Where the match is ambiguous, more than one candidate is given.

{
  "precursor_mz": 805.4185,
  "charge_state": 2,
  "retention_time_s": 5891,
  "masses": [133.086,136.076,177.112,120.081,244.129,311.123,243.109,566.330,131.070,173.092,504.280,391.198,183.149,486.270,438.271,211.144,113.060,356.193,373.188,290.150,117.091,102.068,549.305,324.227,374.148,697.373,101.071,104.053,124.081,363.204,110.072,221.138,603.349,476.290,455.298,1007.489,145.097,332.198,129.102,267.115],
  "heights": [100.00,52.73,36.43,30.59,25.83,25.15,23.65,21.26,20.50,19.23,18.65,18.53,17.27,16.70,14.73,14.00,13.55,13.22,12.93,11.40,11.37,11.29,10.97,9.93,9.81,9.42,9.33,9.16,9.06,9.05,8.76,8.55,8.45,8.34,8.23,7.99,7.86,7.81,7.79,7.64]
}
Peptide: TAAFLVPILNQMYE - 90%
PTMs: none | Calculated mass: 1608.8222 Da | Precursor error: +0.2 ppm | Intensity explained: 55% | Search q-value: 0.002 | Precursor neutral mass: 1608.822 Da | Stretches of unproven order: T1-A2, P7-M12, Y13-E14
Annotated peaks:
  101.071 imm(Q)
  104.053 imm(M)
  120.081 imm(F)
  136.076 imm(Y)
  145.097 a2
  173.092 b2
  244.129 b3
  290.150 int(AAF)
  311.123 y2
  324.227 int(PIL)
  332.198 int(AFL)
  356.193 int(LNQ)
  363.204 a4
  373.188 b4-H2O
  374.148 int(NQM)
  391.198 b4
  438.271 int(PILN)
  476.290 a5
  486.270 b5-H2O
  504.280 b5
  566.330 int(PILNQ)
  603.349 b6
  697.373 int(PILNQM)
  1007.489 y8

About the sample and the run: The sample derives from Drosophila melanogaster. Proteins were subjected to digestion with trypsin. Which instrument and fragmentation? Q Exactive and HCD.